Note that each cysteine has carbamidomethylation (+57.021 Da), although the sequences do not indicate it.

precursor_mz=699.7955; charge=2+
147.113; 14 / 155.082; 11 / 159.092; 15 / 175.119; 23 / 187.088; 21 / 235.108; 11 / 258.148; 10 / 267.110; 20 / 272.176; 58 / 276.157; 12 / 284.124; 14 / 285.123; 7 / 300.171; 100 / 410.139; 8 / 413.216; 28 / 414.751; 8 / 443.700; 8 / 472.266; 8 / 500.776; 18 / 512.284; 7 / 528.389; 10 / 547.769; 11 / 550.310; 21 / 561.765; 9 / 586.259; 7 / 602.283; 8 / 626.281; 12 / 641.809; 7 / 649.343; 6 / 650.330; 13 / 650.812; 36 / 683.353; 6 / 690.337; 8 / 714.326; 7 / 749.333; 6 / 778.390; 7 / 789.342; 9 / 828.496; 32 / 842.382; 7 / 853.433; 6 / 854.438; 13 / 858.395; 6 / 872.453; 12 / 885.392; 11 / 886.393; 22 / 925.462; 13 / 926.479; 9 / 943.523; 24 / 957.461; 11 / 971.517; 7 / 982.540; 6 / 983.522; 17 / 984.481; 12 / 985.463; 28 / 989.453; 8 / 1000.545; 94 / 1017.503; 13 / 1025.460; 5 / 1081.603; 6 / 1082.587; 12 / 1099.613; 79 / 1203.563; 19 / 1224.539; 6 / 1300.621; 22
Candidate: DFM(+15.99)FQQTM(+15.99)YR (90%)
Chemical formula: C61H87N15O19S2
Calculated mass: 1397.5744 Da
Precursor error: +1.5 ppm
Bonds covered: 4 of 9
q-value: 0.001
Source protein: Lactoylglutathione lyase (101743580, A0A8R2ANI6)
Taxon: Bombyx mori
Observed mass: 1397.576 Da
Fragment matches:
- y1+, 175.119
- y5-CH4SO+, 650.330
- a2+, 235.108
- y7+, 989.453
- b3+, 410.139
- y6+, 842.382
- y5+, 714.326
- y6-CH4SO+, 778.390

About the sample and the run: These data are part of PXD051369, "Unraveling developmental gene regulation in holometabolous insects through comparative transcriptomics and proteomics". The sample was taken from Bombyx mori. Protein cleavage by trypsin. The spectra come from Orbitrap Exploris 480, and fragmentation was by HCD.